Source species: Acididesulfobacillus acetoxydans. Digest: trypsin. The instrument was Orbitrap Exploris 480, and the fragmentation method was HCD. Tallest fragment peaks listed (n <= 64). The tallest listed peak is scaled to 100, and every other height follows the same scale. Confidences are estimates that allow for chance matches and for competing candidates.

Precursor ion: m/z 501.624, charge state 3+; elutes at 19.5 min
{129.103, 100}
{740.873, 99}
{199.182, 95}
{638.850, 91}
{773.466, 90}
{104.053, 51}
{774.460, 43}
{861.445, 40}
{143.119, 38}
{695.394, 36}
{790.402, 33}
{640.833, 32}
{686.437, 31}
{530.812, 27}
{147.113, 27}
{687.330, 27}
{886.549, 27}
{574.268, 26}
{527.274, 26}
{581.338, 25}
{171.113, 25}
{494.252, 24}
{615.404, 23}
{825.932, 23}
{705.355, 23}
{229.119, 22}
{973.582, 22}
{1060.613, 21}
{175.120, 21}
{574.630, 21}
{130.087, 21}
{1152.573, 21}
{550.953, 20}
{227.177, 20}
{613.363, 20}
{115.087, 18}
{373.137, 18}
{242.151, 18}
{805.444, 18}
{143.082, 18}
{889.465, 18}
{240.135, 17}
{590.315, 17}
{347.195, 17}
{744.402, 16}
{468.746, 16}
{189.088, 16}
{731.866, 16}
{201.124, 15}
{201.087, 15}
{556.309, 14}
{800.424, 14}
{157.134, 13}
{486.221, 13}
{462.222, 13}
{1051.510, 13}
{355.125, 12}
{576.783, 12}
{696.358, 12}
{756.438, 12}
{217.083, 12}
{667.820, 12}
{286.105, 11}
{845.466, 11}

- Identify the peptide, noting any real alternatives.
  IIDTSSLSAQALRK (prob. 99%)

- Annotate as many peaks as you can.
  y1-H2O: 129.103
y1-NH3: 130.087
y1: 147.113
a2: 199.182
b2: 227.177
y10²⁺: 530.812
y11²⁺: 581.338
y5: 615.404
y12²⁺: 638.850
y6: 686.437
y13²⁺: 695.394
y7-NH3: 756.438
y7: 773.466
y8: 886.549
y9: 973.582
y10: 1060.613

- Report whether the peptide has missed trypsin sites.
  Total missed: 1 (after R13).

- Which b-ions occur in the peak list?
  b2.

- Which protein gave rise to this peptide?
  RNase adapter protein RapZ [rapZ] (DEACI_0317, A0A8S0X315), residues 143 to 156.

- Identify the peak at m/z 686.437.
  The signal at m/z 686.437 corresponds to y6, namely the last 6 residues (AQALRK), charge 1+.